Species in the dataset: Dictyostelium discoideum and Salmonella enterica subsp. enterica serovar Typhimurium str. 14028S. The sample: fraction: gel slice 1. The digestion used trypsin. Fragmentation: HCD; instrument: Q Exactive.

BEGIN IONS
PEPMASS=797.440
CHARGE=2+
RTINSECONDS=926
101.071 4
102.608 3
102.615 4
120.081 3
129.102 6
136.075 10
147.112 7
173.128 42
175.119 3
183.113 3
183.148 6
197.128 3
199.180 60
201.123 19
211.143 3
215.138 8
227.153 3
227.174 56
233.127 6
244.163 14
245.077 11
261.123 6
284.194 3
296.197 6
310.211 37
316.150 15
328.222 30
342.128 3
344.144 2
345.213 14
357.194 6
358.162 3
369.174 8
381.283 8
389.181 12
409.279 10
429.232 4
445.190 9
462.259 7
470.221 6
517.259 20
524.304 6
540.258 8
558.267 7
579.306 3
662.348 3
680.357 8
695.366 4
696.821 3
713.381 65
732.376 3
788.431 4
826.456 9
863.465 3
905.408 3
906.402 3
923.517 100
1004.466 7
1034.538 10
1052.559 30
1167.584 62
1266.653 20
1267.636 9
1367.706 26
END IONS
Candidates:
#1 ILTVDEPLPVGDTPK (prob. 99%)
Theoretical neutral mass: 1592.8661 Da; Explained intensity: 83%; Backbone bonds with an ion: 10 of 14; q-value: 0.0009; From protein: Probable plasma membrane ATPase (patB, P54679); Observed mass: 1592.865 Da; Order taken from the database: P7-L8, P9-V10, G11-D12
Peak labels: 129.102: y1-H2O+ | 147.112: y1+ | 173.128: internal TV-CO | 183.113: internal TV-H2O | 183.148: internal PL-CO | 197.128: internal PV | 199.180: a2+ | 201.123: internal TV | 211.143: internal PL | 215.138: internal LT | 227.174: b2+ | 244.163: y2+ | 245.077: internal DE | 310.211: b3-H2O+ | 316.150: internal TVD | 328.222: b3+ | 342.128: internal DEP | 344.144: internal VDE | 345.213: y3+ | 357.194: y7++ | 369.174: internal PVGD | 409.279: b4-H2O+ | 429.232: internal LTVD | 445.190: internal TVDE | 462.259: y9++ | 470.221: internal PVGDT | 517.259: y5+ | 524.304: b5-H2O+ | 695.366: y7-H2O+ | 713.381: y7+ | 732.376: y14-NH3++ | 788.431: precursor-H2O++ | 923.517: y9+ | 1052.559: y10+ | 1167.584: y11+ | 1266.653: y12+ | 1367.706: y13+